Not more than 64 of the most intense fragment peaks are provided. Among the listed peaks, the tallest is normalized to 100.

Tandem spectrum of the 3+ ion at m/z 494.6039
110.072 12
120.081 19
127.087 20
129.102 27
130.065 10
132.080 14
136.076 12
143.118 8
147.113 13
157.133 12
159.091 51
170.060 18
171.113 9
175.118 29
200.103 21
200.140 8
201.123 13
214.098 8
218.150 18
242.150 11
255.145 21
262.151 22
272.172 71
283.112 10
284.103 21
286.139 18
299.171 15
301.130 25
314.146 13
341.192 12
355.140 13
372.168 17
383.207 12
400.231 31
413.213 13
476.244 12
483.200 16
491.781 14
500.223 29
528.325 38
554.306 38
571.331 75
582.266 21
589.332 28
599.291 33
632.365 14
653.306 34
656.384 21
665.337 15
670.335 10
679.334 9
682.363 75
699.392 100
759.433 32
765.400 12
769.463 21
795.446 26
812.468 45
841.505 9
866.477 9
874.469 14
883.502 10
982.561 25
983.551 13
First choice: WNAQVALQK(carb)QPR
Confidence: 90%
Monoisotopic mass: 1480.7899 Da
Matched intensity: 65%
Bond coverage: 10 of 11
Fragment assignments:
m/z 143.12: int. VA-CO
m/z 159.09: imm W
m/z 171.11: int. VA
m/z 175.12: y1
m/z 200.10: int. AQ
m/z 242.15: int. LQ
m/z 255.15: y2-NH3
m/z 272.17: y2
m/z 284.10: b2-NH3
m/z 299.17: int. AQV
m/z 301.13: b2
m/z 314.15: int. NAQ
m/z 355.14: b3-NH3
m/z 372.17: b3
m/z 383.21: y3-NH3
m/z 400.23: y3
m/z 413.21: int. NAQV
m/z 483.20: b4-NH3
m/z 500.22: b4
m/z 554.31: y4-NH3
m/z 571.33: y4
m/z 582.27: b5-NH3
m/z 599.29: b5
m/z 653.31: b6-NH3
m/z 670.34: b6
m/z 682.36: y5-NH3
m/z 699.39: y5
m/z 765.40: b7-H2O
m/z 795.45: y6-NH3
m/z 812.47: y6
m/z 866.48: y7-NH3
m/z 883.50: y7
m/z 982.56: y8

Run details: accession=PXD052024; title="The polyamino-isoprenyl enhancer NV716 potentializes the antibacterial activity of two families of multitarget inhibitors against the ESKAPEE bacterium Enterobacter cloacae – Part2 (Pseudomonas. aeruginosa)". Material from Pseudomonas aeruginosa BWHPSA046 was analysed. Conditions of this sample: strain: PAO1; material: total cell lysate; extract: streptavidin enrichment of desthiobiotin-clicked proteins. Digestion protease: trypsin. Source instrument: Q Exactive Plus. Where isotope peaks gave a fragment's charge, it was converted to its singly charged m/z.